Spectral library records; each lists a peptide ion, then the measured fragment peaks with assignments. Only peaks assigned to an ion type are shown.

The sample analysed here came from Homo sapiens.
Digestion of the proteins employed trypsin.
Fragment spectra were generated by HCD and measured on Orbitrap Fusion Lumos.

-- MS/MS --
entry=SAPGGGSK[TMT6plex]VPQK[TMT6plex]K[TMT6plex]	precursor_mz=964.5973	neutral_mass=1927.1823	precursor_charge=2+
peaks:
[230.169, 16] whole tag
[376.272, 6] y1
[707.990, 3] y6++
[713.416, 3] int PGGGSK[TMT6plex]
[751.507, 3] y7++
[776.969, 3] b12++
[780.016, 5] y8++
[843.489, 3] a8
[871.480, 14] b8
[885.563, 100] y11++
[921.095, 5] y12++
[942.556, 8] a9
[955.594, 7] p-H2O++
[958.643, 54] y4
[970.549, 22] b9
[1057.703, 7] y5
Confidence in the match: 0.99

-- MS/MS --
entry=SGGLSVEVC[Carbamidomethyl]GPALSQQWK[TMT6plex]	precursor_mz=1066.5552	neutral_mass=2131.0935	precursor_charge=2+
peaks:
[159.113, 22] int SV-CO
[169.096, 12] int PA
[183.113, 9] int LS-H2O
[187.108, 17] int SV
[201.124, 18] int LS
[202.082, 34] b3
[230.170, 58] whole tag
[260.108, 10] int VC[Carbamidomethyl]
[287.172, 33] a4
[298.142, 15] int SVE-H2O
[315.168, 26] b4
[316.151, 18] int SVE
[369.215, 14] int PALS
[376.276, 100] y1
[384.188, 24] b5-H2O
[386.149, 13] int C[Carbamidomethyl]GPA
[402.201, 16] b5
[483.261, 21] b6-H2O
[562.355, 85] y2
[612.299, 32] b7-H2O
[673.391, 23] y3-NH3
[690.415, 52] y3
[801.451, 12] y4-NH3
[818.472, 43] y4
[905.503, 96] y5
[1018.584, 38] y6
[1089.623, 14] y7
[1186.677, 57] y8
[1243.695, 67] y9
[1244.699, 81] y9 isotope
[1403.728, 60] y10
[1404.735, 74] y10 isotope
[1502.801, 15] y11
[1503.810, 26] y11 isotope
Confidence in the match: 0.99

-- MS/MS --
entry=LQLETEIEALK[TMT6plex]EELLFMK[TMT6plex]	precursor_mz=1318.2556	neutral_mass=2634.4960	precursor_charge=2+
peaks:
[214.154, 8] a2
[225.123, 19] b2-NH3
[230.170, 100] whole tag
[242.150, 81] b2
[243.134, 13] int LE
[326.173, 14] int LET-H2O
[344.183, 13] int LET
[355.234, 35] b3
[371.194, 12] int QLE
[376.276, 91] y1
[473.227, 18] int LETE
[484.277, 26] b4
[507.316, 66] y2
[654.387, 82] y3
[696.356, 15] b6-H2O
[714.367, 16] b6
[767.469, 61] y4
[804.997, 26] y9++
[840.514, 74] y10++
[880.555, 45] y5
[905.035, 38] y11++
[961.577, 59] y12++
[1009.588, 40] y6
[1026.106, 24] y13++
[1027.535, 15] b9
[1076.624, 59] y14++
[1120.624, 12] y7-H2O
[1138.638, 67] y7
[1141.146, 22] y15++
[1197.683, 71] y16++
[1253.206, 15] y17-NH3++
[1309.253, 60] p-H2O++
[1495.885, 45] y8
[1497.876, 32] b11
[1608.969, 17] y9
[1626.900, 16] b12
[1680.008, 25] y10
Confidence in the match: 0.99